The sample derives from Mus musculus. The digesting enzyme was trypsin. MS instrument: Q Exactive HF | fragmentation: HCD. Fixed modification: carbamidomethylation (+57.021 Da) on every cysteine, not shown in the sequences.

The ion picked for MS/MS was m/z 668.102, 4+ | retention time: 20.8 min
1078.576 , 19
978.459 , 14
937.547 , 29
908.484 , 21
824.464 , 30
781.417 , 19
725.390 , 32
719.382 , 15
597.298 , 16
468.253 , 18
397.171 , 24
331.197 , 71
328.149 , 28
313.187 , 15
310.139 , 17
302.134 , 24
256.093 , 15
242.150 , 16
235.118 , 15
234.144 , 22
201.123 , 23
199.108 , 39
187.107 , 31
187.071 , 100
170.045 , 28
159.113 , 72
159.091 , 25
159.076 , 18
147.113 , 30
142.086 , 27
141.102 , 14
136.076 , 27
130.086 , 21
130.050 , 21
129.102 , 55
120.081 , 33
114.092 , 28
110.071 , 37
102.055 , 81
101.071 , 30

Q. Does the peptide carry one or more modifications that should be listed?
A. Modified: yes (formylation on the N-terminus).

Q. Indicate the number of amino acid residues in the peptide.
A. 23 amino acid residues.

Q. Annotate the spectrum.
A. y1 147.11; y2 234.14; y3 331.20; y4 468.25; y5 597.30; y6 725.39; y7 824.46; y8 937.55; y8^3+ 313.19; y18^2+ 1078.58; y18^3+ 719.38; y20^3+ 781.42; b1 142.09; b2 199.11; b3 328.15; y1-18 129.10; y1-17 130.09; b3-18 310.14; b4-18 397.17; a1 114.09; internal GE-28 159.08; internal SV-28 159.11; internal GE 187.07; internal SV 187.11; internal HP 235.12; internal QL 242.15; internal SVD 302.13; imm(Q) 101.07; imm(E) 102.06; imm(H) 110.07; imm(Y) 136.08

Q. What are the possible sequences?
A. [Formyl]-LGESVDLNSRYTQLQLVKEHPSK (prob. 0.85)

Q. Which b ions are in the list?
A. b1, b2 and b3.

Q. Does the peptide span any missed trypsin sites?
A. No cut occurred after R10 and K18, so the count is 2.